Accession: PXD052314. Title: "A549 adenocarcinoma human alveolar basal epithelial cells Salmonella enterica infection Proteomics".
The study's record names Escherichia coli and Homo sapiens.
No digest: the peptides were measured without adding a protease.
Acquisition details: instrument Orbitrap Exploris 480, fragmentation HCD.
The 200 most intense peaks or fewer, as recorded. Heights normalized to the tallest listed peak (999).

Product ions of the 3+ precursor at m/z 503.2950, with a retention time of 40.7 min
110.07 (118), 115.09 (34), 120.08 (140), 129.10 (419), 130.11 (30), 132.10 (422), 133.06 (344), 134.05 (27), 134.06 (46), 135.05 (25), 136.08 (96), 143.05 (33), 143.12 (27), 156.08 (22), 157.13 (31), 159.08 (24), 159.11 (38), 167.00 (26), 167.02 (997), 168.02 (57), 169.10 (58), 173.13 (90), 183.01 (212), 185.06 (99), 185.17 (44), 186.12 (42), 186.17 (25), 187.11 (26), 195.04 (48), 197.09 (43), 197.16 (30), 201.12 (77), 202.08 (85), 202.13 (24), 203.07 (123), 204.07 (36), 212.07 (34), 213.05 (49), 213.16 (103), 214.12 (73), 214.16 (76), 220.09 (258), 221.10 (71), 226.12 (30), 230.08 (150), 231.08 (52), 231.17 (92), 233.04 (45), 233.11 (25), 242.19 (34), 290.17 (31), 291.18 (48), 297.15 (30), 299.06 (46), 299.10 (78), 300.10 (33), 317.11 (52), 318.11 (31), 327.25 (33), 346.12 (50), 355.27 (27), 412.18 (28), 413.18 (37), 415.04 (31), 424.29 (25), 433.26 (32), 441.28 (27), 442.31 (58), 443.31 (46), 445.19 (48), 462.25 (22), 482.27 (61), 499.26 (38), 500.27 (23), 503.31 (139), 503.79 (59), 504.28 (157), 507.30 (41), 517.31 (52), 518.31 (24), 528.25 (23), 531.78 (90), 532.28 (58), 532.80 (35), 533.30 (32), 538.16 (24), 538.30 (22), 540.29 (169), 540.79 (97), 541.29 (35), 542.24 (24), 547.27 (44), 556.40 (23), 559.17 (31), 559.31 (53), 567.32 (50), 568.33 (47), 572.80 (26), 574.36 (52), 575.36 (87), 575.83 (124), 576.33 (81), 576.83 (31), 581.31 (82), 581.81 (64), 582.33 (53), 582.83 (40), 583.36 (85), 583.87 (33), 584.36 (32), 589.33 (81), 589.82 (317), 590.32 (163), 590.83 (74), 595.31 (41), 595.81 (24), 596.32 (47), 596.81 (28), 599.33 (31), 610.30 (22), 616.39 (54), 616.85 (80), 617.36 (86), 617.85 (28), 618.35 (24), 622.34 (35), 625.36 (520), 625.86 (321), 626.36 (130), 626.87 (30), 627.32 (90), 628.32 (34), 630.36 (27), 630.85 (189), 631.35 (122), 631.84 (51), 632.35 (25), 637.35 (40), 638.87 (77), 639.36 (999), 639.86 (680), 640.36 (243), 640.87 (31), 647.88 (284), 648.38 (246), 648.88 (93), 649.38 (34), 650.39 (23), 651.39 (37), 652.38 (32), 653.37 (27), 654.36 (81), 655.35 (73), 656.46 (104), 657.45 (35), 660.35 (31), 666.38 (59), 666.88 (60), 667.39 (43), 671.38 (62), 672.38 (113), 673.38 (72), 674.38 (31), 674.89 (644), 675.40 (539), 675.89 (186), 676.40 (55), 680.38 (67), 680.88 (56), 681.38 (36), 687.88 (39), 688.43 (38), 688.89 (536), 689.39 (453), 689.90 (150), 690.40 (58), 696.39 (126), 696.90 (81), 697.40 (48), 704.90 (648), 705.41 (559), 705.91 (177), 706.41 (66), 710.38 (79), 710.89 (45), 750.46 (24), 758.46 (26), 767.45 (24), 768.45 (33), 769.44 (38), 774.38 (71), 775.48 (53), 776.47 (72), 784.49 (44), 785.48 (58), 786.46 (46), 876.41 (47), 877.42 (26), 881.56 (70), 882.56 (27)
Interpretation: VNERQPQARVVVL
Probability: 0.99
Formula: C65H114N22O19
Intensity explained: 43%
Cleavages seen: 9 of 12
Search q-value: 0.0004
Species: Homo sapiens
Measured neutral mass: 1506.863 Da
Order not fixed by the main ion series: P6-R9
Explained peaks: y1 = 132.10; a2 = 186.12; b2-NH3 = 197.09; y2-H2O = 213.16; b2 = 214.12; y2 = 231.17; PQA internal = 297.15; y8^2 = 441.28; b4 = 499.26; b4+i = 500.27; NERQ internal = 528.25; b9-NH3^2 = 531.78; b9-NH3^2+i = 532.28; b9^2 = 540.29; b9^2+i = 540.79; b9^2+2i = 541.29; b10-NH3^2 = 581.31; b10-NH3^2+i = 581.81; y10^2 = 583.36; y10^2+i = 583.87; y10^2+2i = 584.36; b10^2 = 589.82; b10^2+i = 590.32; b10^2+2i = 590.83; b5-NH3 = 610.30; b5 = 627.32; b5+i = 628.32; b11-H2O^2 = 630.36; b11-NH3^2 = 630.85; b11-NH3^2+i = 631.35; b11-NH3^2+2i = 631.84; b11-NH3^2+3i = 632.35; b11^2 = 639.36; b11^2+i = 639.86; b11^2+2i = 640.36; b11^2+3i = 640.87; y11^2 = 647.88; y11^2+i = 648.38; y11^2+2i = 648.88; y11^2+3i = 649.38; PQARVV internal = 651.39; b12-NH3^2 = 680.38; b12^2 = 688.89; b12^2+i = 689.39; b12^2+2i = 689.90; b12^2+3i = 690.40; y12-NH3^2 = 696.39; y12-NH3^2+i = 696.90; y12-NH3^2+2i = 697.40; y12^2 = 704.90; y12^2+i = 705.41; y12^2+2i = 705.91; y12^2+3i = 706.41; y8 = 881.56; y8+i = 882.56